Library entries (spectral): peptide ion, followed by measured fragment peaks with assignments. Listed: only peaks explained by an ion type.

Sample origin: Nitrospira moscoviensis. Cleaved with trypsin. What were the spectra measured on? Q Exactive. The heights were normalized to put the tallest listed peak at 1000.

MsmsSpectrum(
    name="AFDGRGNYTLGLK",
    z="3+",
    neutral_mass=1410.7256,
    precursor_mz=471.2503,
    data={
    120.0812: (1000, "immonium F"),
    129.1026: (239, "y1-H2O"),
    130.0866: (199, "y1-NH3"),
    136.0760: (61, "immonium Y"),
    143.1182: (30, "internal-LG-CO"),
    147.1130: (288, "y1"),
    171.1129: (14, "internal-LG"),
    187.1446: (18, "internal-TL-CO"),
    191.1182: (504, "a2"),
    215.1397: (10, "internal-TL"),
    219.1131: (57, "b2"),
    242.1861: (15, "y2-H2O"),
    260.1972: (68, "y2"),
    263.1027: (20, "internal-FD"),
    272.1610: (13, "internal-TLG"),
    317.2187: (134, "y3"),
    329.1571: (18, "internal-DGR"),
    430.3032: (49, "y4"),
    531.3549: (23, "y5"),
    539.8046: (119, "y10++"),
    588.3121: (15, "y11-H2O++"),
    588.8090: (19, "y11-NH3++"),
    597.3182: (172, "y11++"),
    670.8536: (39, "y12++"),
    865.4835: (17, "y8")
}
)
Est. probability: 99%

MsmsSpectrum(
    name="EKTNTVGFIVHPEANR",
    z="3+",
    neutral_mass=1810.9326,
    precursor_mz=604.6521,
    data={
    158.0923: (36, "y1-NH3"),
    173.1281: (71, "internal-TV-CO"),
    175.1198: (295, "y1"),
    177.1022: (39, "internal-GF-CO"),
    188.1034: (48, "internal-TN-CO"),
    199.1073: (47, "internal-PE-CO"),
    201.1232: (52, "internal-TV"),
    205.0981: (53, "internal-GF"),
    216.0980: (143, "internal-TN"),
    227.1012: (54, "internal-PE"),
    237.1347: (47, "internal-VH"),
    240.1346: (438, "b2-H2O"),
    258.1449: (102, "b2"),
    293.6518: (59, "y5++"),
    299.1363: (103, "internal-TNT-H2O"),
    304.1656: (60, "internal-VGF"),
    317.1462: (93, "internal-TNT"),
    318.1818: (120, "internal-GFI"),
    341.1825: (49, "b3-H2O"),
    353.1779: (42, "y6-H2O++"),
    360.1995: (128, "y3"),
    489.2403: (101, "y4"),
    569.2723: (94, "y5-NH3"),
    586.2951: (1000, "y5"),
    723.3543: (368, "y6"),
    822.4255: (228, "y7"),
    935.5046: (133, "y8"),
    1082.5648: (60, "y9"),
    1139.5962: (205, "y10")
}
)
Est. probability: 99%

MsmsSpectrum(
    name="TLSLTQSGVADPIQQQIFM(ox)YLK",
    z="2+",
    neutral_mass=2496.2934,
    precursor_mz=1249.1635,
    data={
    173.1293: (260, "internal-LS-CO"),
    183.1492: (111, "internal-PI-CO"),
    187.1445: (467, "a2"),
    197.1295: (99, "b2-H2O"),
    201.1234: (299, "internal-LS"),
    211.1450: (112, "internal-PI"),
    212.1035: (183, "internal-TQ-H2O"),
    213.0874: (99, "internal-DP"),
    215.1395: (558, "b2"),
    230.1138: (344, "internal-TQ"),
    244.1302: (99, "internal-SGV"),
    260.1976: (127, "y2"),
    284.1613: (1000, "b3-H2O"),
    302.1719: (555, "b3"),
    317.1472: (134, "internal-TQS"),
    339.2038: (226, "internal-PIQ"),
    397.2456: (263, "b4-H2O"),
    423.2620: (184, "y3"),
    458.1780: (122, "internal-FM(ox)Y"),
    498.2902: (111, "b5-H2O"),
    506.2991: (128, "y4-CH4SO"),
    570.2974: (199, "y4"),
    595.3218: (261, "internal-PIQQQ"),
    653.3679: (350, "y5-CH4SO"),
    708.4054: (152, "internal-PIQQQI"),
    713.3868: (127, "b7-H2O"),
    717.3627: (391, "y5"),
    766.4516: (102, "y6-CH4SO"),
    830.4514: (160, "y6"),
    941.4882: (122, "b10-NH3"),
    1069.5498: (103, "y8-NH3"),
    1086.5701: (182, "y8"),
    1150.6276: (151, "y9-CH4SO"),
    1360.7604: (659, "y11-CH4SO"),
    1424.7660: (525, "y11"),
    1475.7838: (180, "y12-CH4SO"),
    1610.8217: (193, "y13"),
    1853.9463: (101, "y16")
}
)
Est. probability: 99%

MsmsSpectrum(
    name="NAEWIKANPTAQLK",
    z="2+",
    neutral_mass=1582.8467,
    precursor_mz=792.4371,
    data={
    129.1027: (810, "y1-H2O"),
    130.0863: (160, "y1-NH3"),
    147.1133: (257, "y1"),
    158.0924: (264, "a2"),
    159.0920: (252, "immonium W"),
    169.0607: (94, "b2-NH3"),
    186.0878: (1000, "b2"),
    200.1032: (83, "internal-AQ"),
    242.1517: (45, "internal-QL"),
    242.1863: (71, "y2-H2O"),
    260.1970: (208, "y2"),
    272.1772: (117, "internal-WI-CO"),
    297.1191: (56, "b3-H2O"),
    298.1065: (54, "b3-NH3"),
    300.1714: (47, "internal-WI"),
    314.1824: (54, "internal-KAN"),
    315.1302: (673, "b3"),
    370.2446: (98, "y3-H2O"),
    371.2308: (113, "y3-NH3"),
    387.1682: (64, "internal-AEW"),
    388.2564: (79, "y3"),
    398.2054: (100, "internal-PTAQ"),
    459.2952: (60, "y4"),
    473.2162: (70, "a4"),
    501.2096: (284, "b4"),
    511.2907: (46, "internal-PTAQL"),
    614.2924: (71, "b5"),
    635.3745: (55, "y11++"),
    657.3945: (260, "y6"),
    771.4380: (113, "y7"),
    813.4294: (63, "b7"),
    824.4611: (99, "y8-H2O"),
    842.4742: (308, "y8"),
    970.5712: (417, "y9"),
    1083.6526: (189, "y10"),
    1398.7900: (44, "y12")
}
)
Est. probability: 90%